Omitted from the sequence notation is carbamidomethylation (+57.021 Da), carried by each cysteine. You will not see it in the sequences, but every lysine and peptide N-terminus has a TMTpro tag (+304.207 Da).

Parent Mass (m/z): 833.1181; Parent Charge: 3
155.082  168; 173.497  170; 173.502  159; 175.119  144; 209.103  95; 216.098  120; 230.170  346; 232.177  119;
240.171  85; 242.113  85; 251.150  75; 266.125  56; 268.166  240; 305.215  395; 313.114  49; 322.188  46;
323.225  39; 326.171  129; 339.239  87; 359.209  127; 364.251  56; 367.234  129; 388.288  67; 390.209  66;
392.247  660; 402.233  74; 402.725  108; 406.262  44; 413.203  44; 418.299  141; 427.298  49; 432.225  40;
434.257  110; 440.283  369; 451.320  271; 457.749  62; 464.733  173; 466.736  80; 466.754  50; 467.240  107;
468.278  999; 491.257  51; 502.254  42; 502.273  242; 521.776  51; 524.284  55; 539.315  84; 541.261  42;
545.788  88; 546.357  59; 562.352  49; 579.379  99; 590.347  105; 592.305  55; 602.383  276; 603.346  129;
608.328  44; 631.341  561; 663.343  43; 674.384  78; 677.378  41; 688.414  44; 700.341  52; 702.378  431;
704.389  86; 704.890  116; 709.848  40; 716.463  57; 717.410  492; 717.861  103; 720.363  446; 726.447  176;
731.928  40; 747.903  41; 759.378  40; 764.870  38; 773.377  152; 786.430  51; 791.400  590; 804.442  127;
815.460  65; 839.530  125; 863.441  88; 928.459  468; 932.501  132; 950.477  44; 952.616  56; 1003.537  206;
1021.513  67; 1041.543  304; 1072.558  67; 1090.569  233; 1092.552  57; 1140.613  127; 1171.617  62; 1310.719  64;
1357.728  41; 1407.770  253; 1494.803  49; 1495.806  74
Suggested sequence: SPLDSQASPGLVLHAGATTSQR (very high)
Modified residues: only the fixed ones
Monoisotopic mass: 2496.3257 Da
Share of listed intensity explained: 46%
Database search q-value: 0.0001
Source protein: 3',5'-cyclic-AMP phosphodiesterase 4A (Pde4a, P54748)
Observed mass: 2496.332 Da
What each peak is: y1 175.119 | y3 390.209 | y4 491.257 | y5 592.305 | y6 663.343 | y7 720.363 | y8 791.400 | y9 928.459 | y9 2+ 464.733 | y10 1041.543 | y11 1140.613 | y13 1310.719 | y14 1407.770 | y14 2+ 704.389 | y15 1494.803 | y15 2+ 747.903 | b1 392.247 | b3 602.383 | b4 717.410 | b5 804.442 | b6 932.501 | b7 1003.537 | b8 1090.569 | b11 1357.728 | b5-H2O 786.430 | b8-H2O 1072.558 | a1 364.251 | internal-SPG 242.113 | internal-HAG 266.125 | internal-PGL 268.166 | internal-LHA 322.188 | internal-PLD 326.171 | internal-PGLV 367.234 | internal-PLDS 413.203 | internal-PLDSQ 541.261 | cleaved tag 305.215 | y14 2+ iso1 704.890 | y15 iso1 1495.806
Further peaks fit a co-eluting peptide: EGVSADSAATSHQIIFQK [z=3] - y1 451.320 | y2 579.379 | b3 590.347 | b4 677.378 | y3 726.447 | y4 839.530 | b6 863.441 | b7 950.477 | y5 952.616 | b8 1021.513 | b9 1092.552

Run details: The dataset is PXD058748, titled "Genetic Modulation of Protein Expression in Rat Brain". Sampled organism(s): Rattus norvegicus. Experimental condition: material: whole brain. Proteins were digested with trypsin. Mass spectrometer: Orbitrap Fusion. Fragmentation method: HCD.